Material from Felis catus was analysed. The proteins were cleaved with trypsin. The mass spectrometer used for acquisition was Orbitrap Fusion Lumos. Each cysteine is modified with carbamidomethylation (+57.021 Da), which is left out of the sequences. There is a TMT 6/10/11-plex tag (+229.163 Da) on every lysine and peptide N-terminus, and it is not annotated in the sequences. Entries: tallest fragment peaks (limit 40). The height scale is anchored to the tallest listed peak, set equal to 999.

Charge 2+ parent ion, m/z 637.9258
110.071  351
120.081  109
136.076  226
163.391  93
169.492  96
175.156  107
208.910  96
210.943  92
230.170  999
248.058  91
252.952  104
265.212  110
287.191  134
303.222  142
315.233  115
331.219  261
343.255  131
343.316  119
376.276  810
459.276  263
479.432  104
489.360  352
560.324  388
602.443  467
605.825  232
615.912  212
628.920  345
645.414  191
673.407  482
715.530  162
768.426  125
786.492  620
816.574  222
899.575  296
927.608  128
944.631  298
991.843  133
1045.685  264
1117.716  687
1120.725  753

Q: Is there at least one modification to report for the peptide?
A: Negative.

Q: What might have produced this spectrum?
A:
* TQTILLK, almost certain

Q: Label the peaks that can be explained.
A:
| m/z | ion |
|---|---|
| 230.170 | tag ion |
| 303.222 | a1 |
| 331.219 | b1 |
| 376.276 | y1 |
| 459.276 | b2 |
| 489.360 | y2 |
| 560.324 | b3 |
| 602.443 | y3 |
| 628.920 | precursor-18^2 |
| 645.414 | a4 |
| 673.407 | b4 |
| 715.530 | y4 |
| 786.492 | b5 |
| 816.574 | y5 |
| 899.575 | b6 |
| 927.608 | y6-17 |
| 944.631 | y6 |

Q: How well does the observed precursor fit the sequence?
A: m/z (calc) = 637.9260; error = -0.4 ppm.